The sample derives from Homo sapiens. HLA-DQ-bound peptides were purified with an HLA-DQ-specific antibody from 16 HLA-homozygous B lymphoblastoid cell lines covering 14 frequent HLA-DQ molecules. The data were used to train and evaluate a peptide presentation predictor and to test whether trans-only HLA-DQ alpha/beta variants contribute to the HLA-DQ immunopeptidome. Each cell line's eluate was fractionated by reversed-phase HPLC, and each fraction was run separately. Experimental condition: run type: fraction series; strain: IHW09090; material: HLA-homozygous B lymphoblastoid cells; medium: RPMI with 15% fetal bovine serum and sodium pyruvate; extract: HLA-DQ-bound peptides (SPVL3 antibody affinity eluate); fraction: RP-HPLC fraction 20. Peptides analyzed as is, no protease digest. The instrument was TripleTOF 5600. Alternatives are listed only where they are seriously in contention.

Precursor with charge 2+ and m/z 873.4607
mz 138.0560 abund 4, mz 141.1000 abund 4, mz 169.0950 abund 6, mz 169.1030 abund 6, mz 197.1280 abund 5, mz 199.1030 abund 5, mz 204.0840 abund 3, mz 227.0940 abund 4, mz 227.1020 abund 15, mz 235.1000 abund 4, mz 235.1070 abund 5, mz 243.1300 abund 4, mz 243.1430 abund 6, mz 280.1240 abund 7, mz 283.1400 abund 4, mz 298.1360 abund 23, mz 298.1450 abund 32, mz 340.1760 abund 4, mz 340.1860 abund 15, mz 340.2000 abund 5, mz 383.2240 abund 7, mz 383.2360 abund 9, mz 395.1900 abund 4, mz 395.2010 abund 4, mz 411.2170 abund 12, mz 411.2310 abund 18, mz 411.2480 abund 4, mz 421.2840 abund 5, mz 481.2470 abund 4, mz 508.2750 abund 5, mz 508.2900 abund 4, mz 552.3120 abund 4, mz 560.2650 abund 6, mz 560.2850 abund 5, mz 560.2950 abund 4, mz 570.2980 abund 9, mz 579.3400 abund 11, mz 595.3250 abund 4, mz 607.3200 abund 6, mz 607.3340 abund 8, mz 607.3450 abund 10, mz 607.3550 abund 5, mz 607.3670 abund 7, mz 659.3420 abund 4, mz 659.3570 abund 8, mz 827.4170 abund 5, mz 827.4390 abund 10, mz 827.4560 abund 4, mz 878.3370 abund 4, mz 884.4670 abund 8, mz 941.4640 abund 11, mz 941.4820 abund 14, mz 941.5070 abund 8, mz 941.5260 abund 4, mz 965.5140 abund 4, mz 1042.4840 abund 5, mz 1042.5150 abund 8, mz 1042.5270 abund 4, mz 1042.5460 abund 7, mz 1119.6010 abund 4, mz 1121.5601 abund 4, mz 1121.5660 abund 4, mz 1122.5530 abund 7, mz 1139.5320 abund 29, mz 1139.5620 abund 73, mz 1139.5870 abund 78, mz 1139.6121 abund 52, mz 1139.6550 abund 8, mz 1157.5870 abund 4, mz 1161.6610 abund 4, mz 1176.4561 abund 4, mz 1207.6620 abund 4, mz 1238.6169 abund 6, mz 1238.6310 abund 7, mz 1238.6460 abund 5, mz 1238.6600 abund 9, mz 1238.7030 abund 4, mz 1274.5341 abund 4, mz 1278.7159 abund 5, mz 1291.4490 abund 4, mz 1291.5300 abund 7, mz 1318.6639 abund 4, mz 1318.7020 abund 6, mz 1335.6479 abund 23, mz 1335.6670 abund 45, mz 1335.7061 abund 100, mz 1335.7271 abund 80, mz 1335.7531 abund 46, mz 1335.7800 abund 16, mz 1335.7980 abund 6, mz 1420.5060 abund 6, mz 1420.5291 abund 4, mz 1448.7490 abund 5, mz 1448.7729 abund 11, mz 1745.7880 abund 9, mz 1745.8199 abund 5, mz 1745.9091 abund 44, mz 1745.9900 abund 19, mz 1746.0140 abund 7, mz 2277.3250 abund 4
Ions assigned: 560.2850 y5, 659.3420 y6, 827.4390 y8, 884.4670 y9, 941.4820 y10, 1042.5270 y11, 1139.5870 y12, 570.2980 y12^2, 1238.6460 y13, 1335.7061 y14, 1448.7729 y15, 169.0950 b2, 298.1360 b3, 411.2170 b4, 508.2750 b5, 607.3450 b6, 1121.5660 y12-18, 1122.5530 y12-17, 1318.6639 y14-17, 280.1240 b3-18, 141.1000 a2, 1745.9091 precursor, 283.1400 int GGPA, 340.1860 int PEL
Best candidate: APELPVPTGGPAVGAREQ (very high, 99%)
Molecular formula: C76H124N22O25
Calculated mass: 1744.9108 Da
Mass error: -2.3 ppm
Intensity explained: 33%
Bond coverage: 11 of 17
Organism: Homo sapiens